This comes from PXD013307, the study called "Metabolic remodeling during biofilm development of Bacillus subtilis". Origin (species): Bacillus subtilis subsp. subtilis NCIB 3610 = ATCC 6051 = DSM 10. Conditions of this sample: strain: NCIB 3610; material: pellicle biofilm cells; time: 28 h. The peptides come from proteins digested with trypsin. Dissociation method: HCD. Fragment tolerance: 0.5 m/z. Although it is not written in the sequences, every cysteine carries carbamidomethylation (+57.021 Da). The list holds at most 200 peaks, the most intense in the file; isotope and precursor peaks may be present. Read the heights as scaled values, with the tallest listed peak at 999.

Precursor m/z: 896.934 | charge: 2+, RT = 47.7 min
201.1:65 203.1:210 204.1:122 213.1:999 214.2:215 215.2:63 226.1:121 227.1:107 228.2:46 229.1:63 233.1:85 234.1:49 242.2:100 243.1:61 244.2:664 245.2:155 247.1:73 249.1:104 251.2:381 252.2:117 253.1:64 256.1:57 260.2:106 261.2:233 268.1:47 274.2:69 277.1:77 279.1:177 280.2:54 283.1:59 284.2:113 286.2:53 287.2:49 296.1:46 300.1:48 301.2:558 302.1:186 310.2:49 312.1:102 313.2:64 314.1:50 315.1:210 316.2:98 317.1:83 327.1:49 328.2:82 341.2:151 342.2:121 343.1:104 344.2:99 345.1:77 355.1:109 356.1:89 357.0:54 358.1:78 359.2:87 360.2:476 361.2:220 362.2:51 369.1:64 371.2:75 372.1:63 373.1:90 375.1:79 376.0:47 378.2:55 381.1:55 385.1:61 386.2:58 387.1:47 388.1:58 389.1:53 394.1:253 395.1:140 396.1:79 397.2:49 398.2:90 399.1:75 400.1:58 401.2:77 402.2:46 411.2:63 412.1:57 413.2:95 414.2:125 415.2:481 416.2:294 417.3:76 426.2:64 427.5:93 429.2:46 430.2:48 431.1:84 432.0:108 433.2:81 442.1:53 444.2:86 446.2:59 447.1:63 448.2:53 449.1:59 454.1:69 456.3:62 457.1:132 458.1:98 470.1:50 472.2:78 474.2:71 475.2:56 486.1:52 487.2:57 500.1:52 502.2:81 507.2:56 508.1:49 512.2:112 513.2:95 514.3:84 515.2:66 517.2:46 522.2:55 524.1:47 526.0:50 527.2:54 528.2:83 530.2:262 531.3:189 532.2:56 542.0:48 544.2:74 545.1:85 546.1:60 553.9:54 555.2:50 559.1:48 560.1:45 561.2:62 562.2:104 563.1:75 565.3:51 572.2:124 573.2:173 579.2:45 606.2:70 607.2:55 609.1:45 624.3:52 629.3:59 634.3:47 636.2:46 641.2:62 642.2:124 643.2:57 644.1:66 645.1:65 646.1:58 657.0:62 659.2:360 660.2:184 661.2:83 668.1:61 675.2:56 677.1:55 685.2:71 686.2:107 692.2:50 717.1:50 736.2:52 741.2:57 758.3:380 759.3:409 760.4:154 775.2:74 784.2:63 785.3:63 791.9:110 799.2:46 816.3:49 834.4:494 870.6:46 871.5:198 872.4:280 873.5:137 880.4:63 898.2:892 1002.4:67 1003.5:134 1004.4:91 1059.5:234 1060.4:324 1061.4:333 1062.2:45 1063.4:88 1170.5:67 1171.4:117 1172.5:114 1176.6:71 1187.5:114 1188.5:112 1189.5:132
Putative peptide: VLFMDQGMIVEDGNPK
How sure: secure, 99%
Other contenders: none in contention
Modifications: none | Molecular formula: C78H125N19O25S2 | Calculated mass: 1791.8535 Da | Bond coverage: 11 of 15 | Protein: Arginine transport ATP-binding protein ArtM (artM, P54537) | Location: 206-221 | Measured neutral mass: 1791.853 Da | Order not fixed by the main ion series: V1-L2, M4-D5, G7-M8, P15-K16
Annotation:
244.2	y2
358.1	y3
415.2	y4
530.2	y5
659.2	y6
758.3	y7
871.5	y8
1059.5	y10
1187.5	y11
213.1	b2
360.2	b3
606.2	b5
226.1	y2-H2O
341.2	y3-NH3
398.2	y4-NH3
512.2	y5-H2O
660.2	y6 13C